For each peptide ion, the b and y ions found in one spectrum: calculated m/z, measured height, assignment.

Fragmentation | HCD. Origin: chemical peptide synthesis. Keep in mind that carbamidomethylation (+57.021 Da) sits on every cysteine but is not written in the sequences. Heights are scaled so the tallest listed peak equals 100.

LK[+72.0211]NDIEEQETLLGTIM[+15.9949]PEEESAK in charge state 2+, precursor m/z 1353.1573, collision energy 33
(314.207, 20) b2
(434.225, 13) y4
(543.277, 34) b4
(789.362, 100) y7
(936.398, 21) y8
(1171.548, 16) b9
(1207.551, 49) y11
(1320.635, 21) y12
(1433.719, 11) y13

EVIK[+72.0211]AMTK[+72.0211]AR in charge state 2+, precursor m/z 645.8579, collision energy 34
(175.119, 18) y1
(229.118, 28) b2
(246.156, 5) y2
(342.202, 2) b3
(446.272, 7) y3
(475.260, 7) y7++
(531.802, 5) y8++
(542.318, 2) b4
(547.320, 21) y4
(613.356, 2) b5
(678.360, 42) y5
(749.397, 100) y6
(949.514, 62) y7
(1062.598, 30) y8

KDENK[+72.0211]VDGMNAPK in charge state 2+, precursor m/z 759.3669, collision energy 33
(147.113, 15) y1
(244.129, 14) b2
(244.166, 100) y2
(309.157, 2) y6++
(315.203, 17) y3
(373.172, 8) b3
(429.246, 10) y4
(487.215, 7) b4
(560.286, 2) y5
(573.285, 2) y10++
(602.269, 2) b10++
(617.308, 26) y6
(637.788, 4) b11++
(687.331, 12) b5
(732.334, 29) y7
(786.399, 14) b6
(831.403, 27) y8
(901.426, 16) b7
(958.448, 8) b8
(1031.519, 10) y9
(1089.488, 8) b9
(1145.562, 10) y10
(1203.531, 10) b10
(1274.568, 30) b11
(1274.604, 30) y11
(1389.631, 16) y12

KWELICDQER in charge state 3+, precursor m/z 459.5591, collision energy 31
(158.094, 7) b2++
(175.119, 27) y1
(216.614, 1) y3++
(222.616, 1) b3++
(304.162, 11) y2
(315.182, 7) b2
(335.700, 2) b5++
(354.142, 17) y5++
(410.685, 2) y6++
(432.220, 43) y3
(444.224, 16) b3
(467.227, 1) y7++
(473.229, 1) b7++
(547.247, 63) y4
(557.308, 69) b4
(601.779, 1) b9++
(670.392, 29) b5
(707.278, 100) y5
(820.362, 3) y6
(830.423, 2) b6
(945.450, 1) b7
(1073.508, 1) b8

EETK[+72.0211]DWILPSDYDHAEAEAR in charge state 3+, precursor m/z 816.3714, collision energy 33
(175.119, 9) y1
(246.156, 19) y2
(259.092, 8) b2
(360.140, 1) b3
(375.199, 3) y3
(392.191, 5) y7++
(446.236, 8) y4
(449.704, 1) y8++
(531.236, 5) y9++
(560.256, 1) b4
(575.278, 10) y5
(588.749, 7) y10++
(632.265, 13) y11++
(646.315, 16) y6
(675.283, 2) b5
(680.792, 100) y12++
(737.334, 36) y13++
(783.374, 26) y7
(793.876, 2) y14++
(861.362, 3) b6
(886.916, 2) y15++
(898.401, 12) y8
(944.429, 3) y16++
(974.447, 2) b7
(1044.487, 1) y17++
(1061.465, 9) y9
(1176.492, 7) y10
(1263.524, 13) y11
(1360.576, 60) y12
(1473.661, 11) y13
(1586.745, 2) y14

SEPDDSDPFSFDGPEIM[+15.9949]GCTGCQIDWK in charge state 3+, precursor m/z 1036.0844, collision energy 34
(147.113, 100) y1
(217.082, 32) b2
(333.192, 68) y2
(448.219, 80) y3
(1396.518, 43) b13

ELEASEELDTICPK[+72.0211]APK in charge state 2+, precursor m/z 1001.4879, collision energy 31
(147.113, 13) y1
(243.134, 46) b2
(244.166, 65) y2
(315.203, 33) y3
(372.177, 35) b3
(443.214, 10) b4
(515.319, 6) y4
(530.246, 10) b5
(612.372, 100) y5
(659.288, 6) b6
(788.331, 32) b7
(879.909, 4) b15++
(901.415, 14) b8
(1016.442, 7) b9
(1117.490, 7) b10
(1230.574, 4) b11

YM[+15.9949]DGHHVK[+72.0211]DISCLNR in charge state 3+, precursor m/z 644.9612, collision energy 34
(175.119, 100) y1
(289.162, 15) y2
(311.106, 7) b2
(379.140, 18) b6++
(402.246, 22) y3
(528.732, 9) b8++
(586.245, 30) b9++
(620.213, 15) b5
(754.375, 12) y12++
(757.272, 13) b6
(856.341, 12) b7
(1171.484, 7) b9

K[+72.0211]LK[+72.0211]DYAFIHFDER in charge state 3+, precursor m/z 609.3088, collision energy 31
(175.119, 100) y1
(210.098, 1) y3++
(304.162, 38) y2
(314.207, 6) b2
(352.162, 13) y5++
(408.704, 2) y6++
(419.188, 5) y3
(482.238, 2) y7++
(514.324, 6) b3
(517.756, 2) y8++
(566.257, 14) y4
(599.288, 7) y9++
(629.350, 6) b4
(630.835, 1) b9++
(656.801, 2) y10++
(703.316, 26) y5
(756.859, 11) y11++
(761.882, 1) b11++
(792.414, 3) b5
(813.402, 8) y12++
(816.400, 9) y6
(863.451, 1) b6
(963.468, 7) y7
(1010.519, 2) b7
(1034.505, 6) y8
(1123.603, 1) b8
(1197.569, 2) y9
(1312.596, 3) y10

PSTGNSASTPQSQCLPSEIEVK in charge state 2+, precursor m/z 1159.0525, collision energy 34
(147.113, 22) y1
(185.092, 16) b2
(246.181, 18) y2
(375.224, 12) y3
(457.204, 17) b5
(488.308, 10) y4
(615.273, 18) b7
(801.435, 100) y7
(803.353, 15) b9
(914.519, 16) y8
(1074.550, 24) y9
(1289.641, 17) y11
(1514.752, 50) y13

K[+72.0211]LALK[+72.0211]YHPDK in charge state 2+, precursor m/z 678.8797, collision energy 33
(147.113, 11) y1
(262.140, 8) y2
(314.207, 28) b2
(359.193, 43) y3
(385.245, 59) b3
(486.761, 4) y7++
(496.251, 16) y4
(498.329, 5) b4
(522.280, 3) y8++
(548.313, 4) b8++
(578.822, 2) y9++
(659.315, 16) y5
(698.445, 3) b5
(859.431, 27) y6
(861.508, 2) b6
(972.515, 32) y7
(998.567, 6) b7
(1043.552, 100) y8
(1156.636, 20) y9